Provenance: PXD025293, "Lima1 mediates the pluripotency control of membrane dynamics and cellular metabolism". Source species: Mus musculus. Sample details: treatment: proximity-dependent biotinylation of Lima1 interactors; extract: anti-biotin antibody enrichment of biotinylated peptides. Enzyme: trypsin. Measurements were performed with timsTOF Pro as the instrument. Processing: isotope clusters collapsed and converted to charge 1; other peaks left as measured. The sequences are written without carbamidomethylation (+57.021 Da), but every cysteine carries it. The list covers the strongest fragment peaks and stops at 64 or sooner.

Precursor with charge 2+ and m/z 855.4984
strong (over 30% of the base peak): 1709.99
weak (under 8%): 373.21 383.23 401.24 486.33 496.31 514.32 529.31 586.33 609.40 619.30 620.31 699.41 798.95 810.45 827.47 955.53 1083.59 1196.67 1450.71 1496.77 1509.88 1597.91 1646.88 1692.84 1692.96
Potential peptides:
  ISLSILQQQLGRPEK (confidence 99%)
Mods: none
Formula: C75H132N22O23
Matched intensity: 89%
Bonds covered: 11 of 14
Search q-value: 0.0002
Protein match: General transcription factor IIIC, polypeptide 3 (Gtf3c3, Q3TMP1)
Protein's organism: Mus musculus
Measured neutral mass: 1708.982 Da
What each peak is:
  373.21 y3
  529.31 y4
  586.33 y5
  699.41 y6
  827.47 y7
  955.53 y8
  1083.59 y9
  1196.67 y10
  1509.88 y13
  798.95 y14²⁺
  401.24 b4
  514.32 b5
  383.23 b4-H2O
  496.31 b5-H2O
  609.40 b6-H2O
  486.33 a5
  1709.99 precursor